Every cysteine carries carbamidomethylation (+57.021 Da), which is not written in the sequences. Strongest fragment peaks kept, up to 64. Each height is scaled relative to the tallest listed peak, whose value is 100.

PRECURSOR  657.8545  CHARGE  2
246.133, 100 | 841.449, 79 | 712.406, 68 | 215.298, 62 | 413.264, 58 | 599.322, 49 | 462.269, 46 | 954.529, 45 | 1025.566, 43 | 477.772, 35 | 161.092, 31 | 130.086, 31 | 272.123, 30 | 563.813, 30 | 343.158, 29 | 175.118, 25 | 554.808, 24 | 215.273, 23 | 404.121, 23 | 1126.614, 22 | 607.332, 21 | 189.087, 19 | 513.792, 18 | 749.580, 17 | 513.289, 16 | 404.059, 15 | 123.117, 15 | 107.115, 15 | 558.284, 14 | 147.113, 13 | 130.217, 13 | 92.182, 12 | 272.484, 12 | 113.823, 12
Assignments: 175.118 = y1 +R; 462.269 = y4 +STV; 599.322 = y5 +H; 712.406 = y6 +L; 841.449 = y7 +E; 954.529 = y8 +L; 477.772 = y8 2+; 1025.566 = y9 +A; 513.289 = y9 2+; 1126.614 = y10 +T; 563.813 = y10 2+; 607.332 = y11 2+ +S; 189.087 = b2 +TS; 554.808 = y10-H2O 2+; 272.123 = b3-H2O; 343.158 = b4-H2O; 161.092 = a2; 513.792 = y9 2+ M+1
Top hit: TSTALELHSTVR 99%
Chemical formula: C55H95N17O20; Error: +0.4 ppm; Explained intensity: 59%; Cleavages seen: 9 of 11; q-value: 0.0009; Protein match: DNA mismatch repair protein MSH1, mitochondrial (MSH1, P25846); Residues: 369-380; Species: Saccharomyces cerevisiae; Order taken from the database: S9-V11

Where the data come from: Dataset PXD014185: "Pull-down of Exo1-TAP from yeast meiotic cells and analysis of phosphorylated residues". The sample is from Saccharomyces cerevisiae. Recorded for this sample: strain: VBD2070; material: meiotic cells; genotype: ndt80 deletion, Exo1-TAP, inducible CDC5; treatment: CDC5 induction; time: 8 h 15 min in meiosis (1 h 15 min after CDC5 induction); medium: sporulation medium; extract: Exo1-TAP pull-down, excised gel band. Protein digestion was performed with trypsin. The fragmentation method was HCD, and the measurements were made on Q Exactive HF-X.